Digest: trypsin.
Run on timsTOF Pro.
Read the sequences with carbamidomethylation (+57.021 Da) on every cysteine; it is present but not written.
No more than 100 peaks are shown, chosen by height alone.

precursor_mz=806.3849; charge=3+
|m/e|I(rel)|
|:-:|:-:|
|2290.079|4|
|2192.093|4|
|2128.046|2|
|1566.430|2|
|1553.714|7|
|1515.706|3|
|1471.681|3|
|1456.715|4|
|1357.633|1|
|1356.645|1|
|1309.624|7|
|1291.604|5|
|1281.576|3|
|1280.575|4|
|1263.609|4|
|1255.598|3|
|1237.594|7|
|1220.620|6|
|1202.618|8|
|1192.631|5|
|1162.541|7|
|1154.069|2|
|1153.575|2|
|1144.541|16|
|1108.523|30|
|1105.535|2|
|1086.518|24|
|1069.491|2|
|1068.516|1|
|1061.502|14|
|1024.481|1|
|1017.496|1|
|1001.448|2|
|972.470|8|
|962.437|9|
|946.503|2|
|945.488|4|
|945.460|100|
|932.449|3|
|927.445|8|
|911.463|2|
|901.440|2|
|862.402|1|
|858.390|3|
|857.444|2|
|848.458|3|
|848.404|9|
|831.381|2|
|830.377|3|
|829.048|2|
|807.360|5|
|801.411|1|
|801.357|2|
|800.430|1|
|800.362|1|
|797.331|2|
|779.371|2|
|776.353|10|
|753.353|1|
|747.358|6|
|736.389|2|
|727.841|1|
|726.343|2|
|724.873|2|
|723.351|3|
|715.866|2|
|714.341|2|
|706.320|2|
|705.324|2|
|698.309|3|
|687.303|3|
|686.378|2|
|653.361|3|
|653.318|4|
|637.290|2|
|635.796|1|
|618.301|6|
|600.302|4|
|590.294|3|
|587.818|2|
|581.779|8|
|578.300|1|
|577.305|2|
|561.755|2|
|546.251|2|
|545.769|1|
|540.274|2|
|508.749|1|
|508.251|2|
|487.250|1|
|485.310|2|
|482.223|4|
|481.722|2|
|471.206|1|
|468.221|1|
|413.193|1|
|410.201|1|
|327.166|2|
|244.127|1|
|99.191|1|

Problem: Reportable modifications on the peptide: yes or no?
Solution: Negative.

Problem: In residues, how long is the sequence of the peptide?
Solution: Residues: 20.

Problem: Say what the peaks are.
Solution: y4-17^2 = 244.127; int. PTQ = 327.166; b8^2 = 481.722; y4-17 = 487.250; y9-18^2 = 545.769; y9-17^2 = 546.251; b10^2 = 581.779; b6-18 = 687.303; int. PTQDQQ = 698.309; b6 = 705.324; b12-18^2 = 727.841; y6 = 747.358; b7 = 776.353; y7 = 848.404; y8-18 = 927.445; y8 = 945.460; b8 = 962.437; b9 = 1061.502; y9 = 1108.523; b10-18 = 1144.541; b10 = 1162.541; y10-18 = 1237.594; y10 = 1255.598; b11-18 = 1291.604; b11 = 1309.624; y11 = 1356.645

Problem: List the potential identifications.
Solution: ADKDFQAWVTFYPTQDQQTK
How sure: firm, 99%

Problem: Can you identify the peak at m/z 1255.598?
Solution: Peak at m/z 1255.598, assigned y10: the last 10 residues (FYPTQDQQTK), charge 1+.

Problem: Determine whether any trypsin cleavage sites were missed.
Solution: After K3; 1 in total.

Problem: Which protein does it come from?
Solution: Inter-alpha-trypsin inhibitor heavy chain H3-like isoform X1 (LOC113110941, A0A6P6QC87, Carassius auratus), residues 205 to 224.

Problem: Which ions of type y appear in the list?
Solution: y6, y7, y8, y9, y10 and y11.